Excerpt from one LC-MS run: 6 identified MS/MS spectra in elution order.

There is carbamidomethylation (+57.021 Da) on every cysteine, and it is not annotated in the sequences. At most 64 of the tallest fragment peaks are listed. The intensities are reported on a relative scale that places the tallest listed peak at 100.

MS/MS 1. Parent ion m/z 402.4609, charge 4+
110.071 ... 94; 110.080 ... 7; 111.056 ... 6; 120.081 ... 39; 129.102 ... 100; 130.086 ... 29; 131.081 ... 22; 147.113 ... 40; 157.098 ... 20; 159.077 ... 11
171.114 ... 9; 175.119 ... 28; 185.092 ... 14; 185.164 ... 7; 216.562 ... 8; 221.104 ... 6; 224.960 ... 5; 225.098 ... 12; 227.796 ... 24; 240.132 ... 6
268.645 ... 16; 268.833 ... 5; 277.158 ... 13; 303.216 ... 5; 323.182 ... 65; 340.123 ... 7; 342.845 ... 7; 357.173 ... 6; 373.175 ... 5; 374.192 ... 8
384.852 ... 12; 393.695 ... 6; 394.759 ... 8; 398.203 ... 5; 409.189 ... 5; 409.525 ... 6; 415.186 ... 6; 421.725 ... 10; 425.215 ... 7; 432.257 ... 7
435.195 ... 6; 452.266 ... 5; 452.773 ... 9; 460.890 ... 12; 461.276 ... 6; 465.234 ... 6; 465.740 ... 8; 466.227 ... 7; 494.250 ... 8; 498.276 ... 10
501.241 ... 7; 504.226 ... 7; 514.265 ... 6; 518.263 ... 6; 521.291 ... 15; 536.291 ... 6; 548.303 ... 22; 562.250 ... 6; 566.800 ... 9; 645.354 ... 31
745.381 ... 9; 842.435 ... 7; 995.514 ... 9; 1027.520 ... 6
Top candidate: KIDSHPSPSHSSTVK
Estimated probability: 90%
Identified fragments:
* 110.071 = immonium H
* 129.102 = y1-18
* 130.086 = y1-17
* 147.113 = y1
* 340.123 = internal-DSH
* 342.845 = y10^3+
* 374.192 = b7-18^2+
* 398.203 = prec-17^4+
* 421.725 = y8^2+
* 465.234 = y9^2+
* 521.291 = y5
* 745.381 = y7
* 842.435 = y8

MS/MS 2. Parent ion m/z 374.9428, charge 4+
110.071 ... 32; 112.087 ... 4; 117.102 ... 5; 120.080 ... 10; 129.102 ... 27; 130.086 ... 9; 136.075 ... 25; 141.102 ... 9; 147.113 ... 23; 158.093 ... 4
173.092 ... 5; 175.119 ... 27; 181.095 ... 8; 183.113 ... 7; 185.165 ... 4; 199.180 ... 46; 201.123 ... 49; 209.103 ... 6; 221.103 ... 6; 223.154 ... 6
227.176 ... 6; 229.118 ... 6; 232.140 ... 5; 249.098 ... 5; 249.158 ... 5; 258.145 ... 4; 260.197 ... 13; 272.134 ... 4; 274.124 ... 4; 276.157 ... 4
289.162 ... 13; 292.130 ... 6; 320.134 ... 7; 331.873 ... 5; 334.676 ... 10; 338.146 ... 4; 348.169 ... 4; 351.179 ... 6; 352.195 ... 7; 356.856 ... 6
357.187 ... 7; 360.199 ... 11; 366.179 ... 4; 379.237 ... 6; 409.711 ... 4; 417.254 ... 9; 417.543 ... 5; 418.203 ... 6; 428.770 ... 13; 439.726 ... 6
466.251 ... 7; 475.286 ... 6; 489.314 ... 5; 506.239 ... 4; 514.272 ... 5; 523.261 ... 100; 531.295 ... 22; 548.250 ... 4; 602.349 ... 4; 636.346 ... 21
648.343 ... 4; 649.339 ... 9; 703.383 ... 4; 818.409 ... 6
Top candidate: DLEAHIDTANKNR
Estimated probability: 99%
Identified fragments:
* 110.071 = immonium H
* 112.087 = immonium R-17
* 158.093 = y1-17
* 175.119 = y1
* 201.123 = a2
* 229.118 = b2
* 272.134 = y2-17
* 289.162 = y2
* 320.134 = internal-EAH-18
* 338.146 = internal-EAH
* 352.195 = y6^2+
* 356.856 = y9^3+
* 357.187 = internal-NKN
* 366.179 = internal-HID
* 409.711 = y7^2+
* 417.254 = y3
* 466.251 = y8^2+
* 514.272 = y4-17
* 531.295 = y4
* 548.250 = b5-18
* 703.383 = y6
* 818.409 = y7

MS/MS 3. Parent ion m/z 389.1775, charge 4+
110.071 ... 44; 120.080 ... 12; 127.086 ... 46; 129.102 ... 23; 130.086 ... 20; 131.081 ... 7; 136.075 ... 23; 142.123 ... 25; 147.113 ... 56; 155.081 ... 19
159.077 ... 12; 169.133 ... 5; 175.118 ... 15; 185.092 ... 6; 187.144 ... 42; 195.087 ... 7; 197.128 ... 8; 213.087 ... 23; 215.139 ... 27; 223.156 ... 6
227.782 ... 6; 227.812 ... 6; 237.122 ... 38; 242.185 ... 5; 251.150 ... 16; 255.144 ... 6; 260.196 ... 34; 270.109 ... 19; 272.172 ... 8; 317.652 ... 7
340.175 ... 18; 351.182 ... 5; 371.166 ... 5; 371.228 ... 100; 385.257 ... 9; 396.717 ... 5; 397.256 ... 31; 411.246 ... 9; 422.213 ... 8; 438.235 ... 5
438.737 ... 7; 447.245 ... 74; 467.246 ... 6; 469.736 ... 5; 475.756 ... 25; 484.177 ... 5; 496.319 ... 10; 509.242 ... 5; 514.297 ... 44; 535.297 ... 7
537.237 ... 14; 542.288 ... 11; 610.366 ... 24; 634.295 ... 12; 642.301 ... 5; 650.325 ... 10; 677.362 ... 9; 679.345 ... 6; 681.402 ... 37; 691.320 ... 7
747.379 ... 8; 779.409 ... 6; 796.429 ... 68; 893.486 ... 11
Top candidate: HGSSDDYLHMVHR
Estimated probability: 90%
Identified fragments:
* 110.071 = immonium H
* 136.075 = immonium Y
* 175.118 = y1
* 195.087 = b2
* 340.175 = y5^2+
* 396.717 = y6^2+
* 411.246 = y3
* 469.736 = y7-17^2+
* 484.177 = b5
* 542.288 = y4
* 679.345 = y5
Probably mixed in: ITGPDANVHLK (3+), giving y1 147.113, b2 215.139, y2 260.196, y3 397.256, y5 610.366, y6 681.402, y7 796.429, y8 893.486

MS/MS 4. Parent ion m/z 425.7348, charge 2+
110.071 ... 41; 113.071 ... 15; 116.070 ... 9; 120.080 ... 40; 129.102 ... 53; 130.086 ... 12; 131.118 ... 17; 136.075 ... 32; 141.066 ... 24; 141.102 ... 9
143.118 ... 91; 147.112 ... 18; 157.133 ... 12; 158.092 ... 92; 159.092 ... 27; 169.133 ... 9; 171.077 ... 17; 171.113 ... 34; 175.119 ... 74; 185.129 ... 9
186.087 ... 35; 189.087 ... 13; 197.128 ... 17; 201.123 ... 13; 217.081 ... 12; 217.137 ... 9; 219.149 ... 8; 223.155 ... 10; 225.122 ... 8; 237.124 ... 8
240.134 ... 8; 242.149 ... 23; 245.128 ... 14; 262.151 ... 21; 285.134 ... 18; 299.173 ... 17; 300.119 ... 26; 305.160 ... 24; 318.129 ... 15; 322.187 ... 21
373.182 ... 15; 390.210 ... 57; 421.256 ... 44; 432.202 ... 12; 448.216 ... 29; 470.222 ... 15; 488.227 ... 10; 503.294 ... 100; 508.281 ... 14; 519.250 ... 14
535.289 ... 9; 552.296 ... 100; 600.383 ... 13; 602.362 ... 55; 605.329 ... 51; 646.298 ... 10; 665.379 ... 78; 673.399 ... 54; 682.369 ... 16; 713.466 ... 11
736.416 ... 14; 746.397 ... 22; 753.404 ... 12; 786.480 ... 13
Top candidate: NALMVFR
Estimated probability: 99%
Identified fragments:
* 120.080 = immonium F
* 158.092 = a2
* 175.119 = y1
* 186.087 = b2
* 299.173 = b3
* 305.160 = y2-17
* 322.187 = y2
* 421.256 = y3
* 552.296 = y4
* 665.379 = y5
* 736.416 = y6
Probably mixed in: AVTSEIAVLQSR (3+), giving b2 171.113, y2 262.151, y3 390.210, y4 503.294, y5 602.362, y6 673.399, y7 786.480

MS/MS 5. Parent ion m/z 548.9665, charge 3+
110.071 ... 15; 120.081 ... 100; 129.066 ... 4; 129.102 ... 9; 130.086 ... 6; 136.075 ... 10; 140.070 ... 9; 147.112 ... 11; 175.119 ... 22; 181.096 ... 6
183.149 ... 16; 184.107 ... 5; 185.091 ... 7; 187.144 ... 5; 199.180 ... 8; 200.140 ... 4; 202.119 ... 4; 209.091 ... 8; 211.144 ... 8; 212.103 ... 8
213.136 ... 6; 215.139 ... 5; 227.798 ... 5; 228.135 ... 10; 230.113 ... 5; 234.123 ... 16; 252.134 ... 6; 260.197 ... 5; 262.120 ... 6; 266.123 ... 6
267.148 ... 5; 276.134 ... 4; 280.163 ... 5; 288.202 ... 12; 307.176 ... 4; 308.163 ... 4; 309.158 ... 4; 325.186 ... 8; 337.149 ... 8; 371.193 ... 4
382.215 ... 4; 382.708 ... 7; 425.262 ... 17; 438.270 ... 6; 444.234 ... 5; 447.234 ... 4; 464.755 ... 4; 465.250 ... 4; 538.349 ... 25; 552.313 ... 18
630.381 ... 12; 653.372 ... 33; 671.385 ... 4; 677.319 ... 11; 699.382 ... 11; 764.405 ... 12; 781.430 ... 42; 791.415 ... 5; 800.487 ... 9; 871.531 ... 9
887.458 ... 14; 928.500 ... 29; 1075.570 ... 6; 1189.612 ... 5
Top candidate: QTLLNFFQDLHIR
Estimated probability: 99%
Identified fragments:
* 110.071 = immonium H
* 120.081 = immonium F
* 175.119 = y1
* 187.144 = internal-TL-28
* 200.140 = internal-LN-28
* 202.119 = a2
* 212.103 = b2-18
* 213.136 = y3^2+
* 215.139 = internal-TL
* 228.135 = internal-LN
* 230.113 = b2
* 234.123 = internal-NF-28
* 262.120 = internal-NF
* 276.134 = internal-FQ
* 288.202 = y2
* 325.186 = b3-18
* 382.215 = y6-18^2+
* 382.708 = y6-17^2+
* 425.262 = y3
* 438.270 = b4-18
* 464.755 = y7^2+
* 538.349 = y4
* 552.313 = b5-18
* 653.372 = y5
* 699.382 = b6-18
* 764.405 = y6-17
* 781.430 = y6
* 928.500 = y7
* 1075.570 = y8
* 1189.612 = y9

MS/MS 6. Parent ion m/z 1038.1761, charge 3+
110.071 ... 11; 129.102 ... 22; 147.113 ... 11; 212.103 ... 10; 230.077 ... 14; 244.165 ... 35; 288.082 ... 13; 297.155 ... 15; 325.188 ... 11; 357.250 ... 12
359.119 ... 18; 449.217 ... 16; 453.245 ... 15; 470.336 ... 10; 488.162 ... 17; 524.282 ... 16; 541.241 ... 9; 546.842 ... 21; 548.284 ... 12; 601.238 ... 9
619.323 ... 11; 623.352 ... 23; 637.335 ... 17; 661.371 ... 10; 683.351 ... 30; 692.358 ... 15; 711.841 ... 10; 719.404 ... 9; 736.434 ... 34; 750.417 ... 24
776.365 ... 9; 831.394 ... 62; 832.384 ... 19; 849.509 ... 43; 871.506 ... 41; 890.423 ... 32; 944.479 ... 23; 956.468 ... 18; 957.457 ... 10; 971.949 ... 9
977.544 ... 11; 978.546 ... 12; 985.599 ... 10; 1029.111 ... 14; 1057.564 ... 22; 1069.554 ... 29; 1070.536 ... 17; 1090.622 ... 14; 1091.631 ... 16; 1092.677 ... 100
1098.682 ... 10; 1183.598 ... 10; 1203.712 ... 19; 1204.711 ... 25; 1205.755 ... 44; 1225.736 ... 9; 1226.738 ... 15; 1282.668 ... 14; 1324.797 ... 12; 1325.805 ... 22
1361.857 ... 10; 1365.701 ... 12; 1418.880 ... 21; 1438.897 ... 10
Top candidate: DGDAQSLKEHLIDELDYILLPTEGWNK
Estimated probability: 90%
Identified fragments:
* 110.071 = immonium H
* 129.102 = y1-18
* 147.113 = y1
* 288.082 = b3
* 359.119 = b4
* 541.241 = b10^2+
* 711.841 = b13^2+
* 776.365 = b14^2+
* 831.394 = y7
* 890.423 = b16^2+
* 944.479 = y8
* 971.949 = b17^2+
* 1057.564 = y9
Probably mixed in: NDEELNKLLGGVTIAQGGVLPNIQAVLLPK (3+), giving b2 230.077, y2 244.165, y3 357.250, y4 470.336, b4 488.162, b8 956.468, b9 1069.554, y10 1092.677, b11 1183.598, y11 1205.755, b12 1282.668

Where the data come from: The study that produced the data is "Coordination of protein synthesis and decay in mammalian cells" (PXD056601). Sample from Mus musculus. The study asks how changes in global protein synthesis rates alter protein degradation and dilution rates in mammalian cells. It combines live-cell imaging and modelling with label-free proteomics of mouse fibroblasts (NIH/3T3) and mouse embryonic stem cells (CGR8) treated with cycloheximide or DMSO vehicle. The protease here was trypsin. Peptides were fragmented with HCD and the spectra were recorded on Orbitrap Exploris 480.